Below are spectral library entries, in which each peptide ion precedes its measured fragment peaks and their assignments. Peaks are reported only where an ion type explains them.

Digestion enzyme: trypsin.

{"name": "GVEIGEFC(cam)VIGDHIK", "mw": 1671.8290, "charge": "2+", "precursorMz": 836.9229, "msms": [[120.080, 0.06, "immonium F"], [129.102, 0.90, "a2"], [130.086, 0.06, "y1-NH3"], [143.118, 0.03, "internal IG-CO"], [147.113, 0.10, "y1"], [157.097, 1.00, "b2"], [171.112, 0.03, "internal IG"], [187.071, 0.14, "internal GE"], [201.123, 0.03, "internal VE-CO"], [215.139, 0.16, "internal EI-CO"], [223.155, 0.04, "internal HI-CO"], [229.118, 0.04, "internal VE"], [243.134, 0.04, "internal EI"], [251.151, 0.06, "internal HI"], [260.196, 0.04, "y2"], [286.139, 0.75, "b3"], [300.153, 0.04, "internal EIG"], [310.114, 0.06, "internal GDH"], [334.138, 0.03, "internal GEF"], [397.255, 0.31, "y3"], [423.202, 0.05, "internal IGDH"], [551.293, 0.03, "y5-H2O"], [569.305, 0.45, "y5"], [682.390, 0.33, "y6"], [781.455, 0.14, "y7"], [941.486, 0.31, "y8"], [1088.554, 0.39, "y9"], [1217.603, 0.11, "y10"], [1218.603, 0.13, "y10 isotope"], [1274.618, 0.60, "y11"], [1387.705, 0.17, "y12"]]}
P(correct): 99%

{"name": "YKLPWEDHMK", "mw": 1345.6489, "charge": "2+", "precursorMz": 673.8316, "msms": [[102.054, 0.02, "immonium E"], [110.071, 0.06, "immonium H"], [129.102, 1.00, "y1-H2O"], [130.086, 0.03, "y1-NH3"], [136.076, 0.13, "immonium Y"], [147.113, 0.07, "y1"], [242.184, 0.02, "internal KL"], [269.107, 0.02, "internal HM"], [275.137, 0.07, "b2-NH3"], [284.139, 0.02, "internal PW"], [292.165, 0.33, "b2"], [387.238, 0.07, "b3-H2O"], [388.223, 0.02, "b3-NH3"], [405.249, 0.33, "b3"], [415.211, 0.12, "y3"], [528.209, 0.06, "internal PWED"], [530.238, 0.03, "y4"], [659.287, 0.02, "y5"], [665.265, 0.06, "internal PWEDH"], [796.306, 0.08, "internal PWEDHM"], [845.353, 0.08, "y6"], [924.394, 0.03, "y7-H2O"], [942.414, 0.50, "y7"], [1055.489, 0.11, "y8"]]}
P(correct): 99%

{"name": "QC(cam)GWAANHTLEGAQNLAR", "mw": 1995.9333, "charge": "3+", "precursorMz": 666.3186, "msms": [[158.093, 0.03, "y1-NH3"], [159.092, 0.76, "immonium W"], [175.119, 0.31, "y1"], [187.144, 0.07, "internal TL-CO"], [215.139, 0.02, "internal TL"], [216.113, 0.19, "internal GW-CO"], [218.057, 0.03, "internal C(cam)G"], [224.115, 0.07, "internal NH-CO"], [229.128, 0.03, "y2-NH3"], [239.113, 0.09, "internal HT"], [244.109, 0.21, "internal GW"], [246.156, 0.11, "y2"], [252.109, 0.16, "internal NH"], [257.124, 0.03, "internal AAN"], [261.101, 0.08, "a2"], [271.086, 0.10, "b2-H2O"], [272.070, 0.21, "b2-NH3"], [289.096, 0.19, "b2"], [315.145, 0.08, "internal GWA"], [323.145, 0.03, "internal ANH"], [328.107, 0.04, "b3-H2O"], [329.090, 0.17, "b3-NH3"], [346.117, 0.04, "b3"], [353.155, 0.02, "internal NHT"], [359.238, 0.07, "y3"], [394.183, 0.10, "internal AANH"], [404.140, 0.04, "internal C(cam)GW"], [424.194, 0.04, "internal ANHT"], [454.186, 0.04, "b8-H2O(2+)"], [454.681, 0.03, "b8-NH3(2+)"], [456.254, 0.03, "y4-NH3"], [473.282, 0.22, "y4"], [504.711, 0.03, "b9-H2O(2+)"], [514.186, 0.03, "b4-H2O"], [515.170, 0.29, "b4-NH3"], [584.317, 0.04, "y5-NH3"], [585.224, 0.08, "b5-H2O"], [586.206, 0.13, "b5-NH3"], [596.315, 0.07, "y11-H2O(2+)"], [601.341, 0.21, "y5"], [656.259, 0.08, "b6-H2O"], [672.380, 0.15, "y6"], [729.400, 1.00, "y7"], [733.376, 0.07, "y14(2+)"], [770.303, 0.28, "b7-H2O"], [840.435, 0.07, "y8-H2O"], [846.414, 0.03, "y16-NH3(2+)"], [854.929, 0.07, "y16(2+)"], [858.441, 0.84, "y8"], [907.367, 0.03, "b8-H2O"], [971.526, 0.83, "y9"], [1009.401, 0.04, "b9-NH3"], [1054.559, 0.04, "y10-H2O"], [1072.573, 0.69, "y10"], [1209.624, 0.12, "y11"], [1251.520, 0.03, "b11-NH3"], [1306.646, 0.03, "y12-NH3"], [1394.723, 0.04, "y13"]]}
P(correct): 99%

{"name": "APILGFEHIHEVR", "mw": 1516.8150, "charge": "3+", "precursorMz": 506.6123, "msms": [[110.071, 1.00, "immonium H"], [120.081, 0.62, "immonium F"], [141.102, 0.58, "a2"], [158.092, 0.04, "y1-NH3"], [169.097, 0.54, "b2"], [175.119, 0.30, "y1"], [274.187, 0.47, "y2"], [282.181, 0.17, "b3"], [380.191, 0.05, "internal EHI"], [403.229, 0.21, "y3"], [471.196, 0.10, "internal GFEH"], [540.289, 0.67, "y4"], [653.373, 0.30, "y5"], [790.432, 0.27, "y6"], [919.475, 0.10, "y7"]]}
P(correct): 99%